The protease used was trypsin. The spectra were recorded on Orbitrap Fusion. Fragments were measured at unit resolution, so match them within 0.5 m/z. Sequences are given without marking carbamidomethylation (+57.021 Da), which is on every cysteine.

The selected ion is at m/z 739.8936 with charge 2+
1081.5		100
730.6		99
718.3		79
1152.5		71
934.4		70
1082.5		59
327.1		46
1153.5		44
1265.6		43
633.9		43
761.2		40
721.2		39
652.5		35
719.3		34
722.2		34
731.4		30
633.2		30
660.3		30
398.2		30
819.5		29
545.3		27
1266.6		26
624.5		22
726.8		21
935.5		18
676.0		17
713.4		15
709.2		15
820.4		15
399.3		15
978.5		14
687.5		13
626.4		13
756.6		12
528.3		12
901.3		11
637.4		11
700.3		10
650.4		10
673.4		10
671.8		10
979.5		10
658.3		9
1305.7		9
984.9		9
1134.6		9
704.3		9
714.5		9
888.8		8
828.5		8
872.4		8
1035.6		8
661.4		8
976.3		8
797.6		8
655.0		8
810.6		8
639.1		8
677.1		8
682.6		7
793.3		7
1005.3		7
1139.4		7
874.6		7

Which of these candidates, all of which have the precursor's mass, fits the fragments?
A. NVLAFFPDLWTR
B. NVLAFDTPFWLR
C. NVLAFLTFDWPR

B, sequence NVLAFDTPFWLR. Matched b and y ions stand at 9 for A, 14 for B and 10 for C.

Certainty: almost certain
Annotation: 327.1: b3+; 398.2: b4+; 528.3: b5-NH3+; 545.3: b5+; 624.5: y10-H2O++; 660.3: b6+; 661.4: b6+ 13C; 700.3: y5-H2O+; 718.3: y5+; 719.3: y5+ 13C; 730.6: precursor-H2O++; 819.5: y6+; 820.4: y6+ 13C; 934.4: y7+; 935.5: y7+ 13C; 1005.3: b9+; 1081.5: y8+; 1082.5: y8+ 13C; 1134.6: y9-H2O+; 1152.5: y9+; 1153.5: y9+ 13C; 1265.6: y10+; 1266.6: y10+ 13C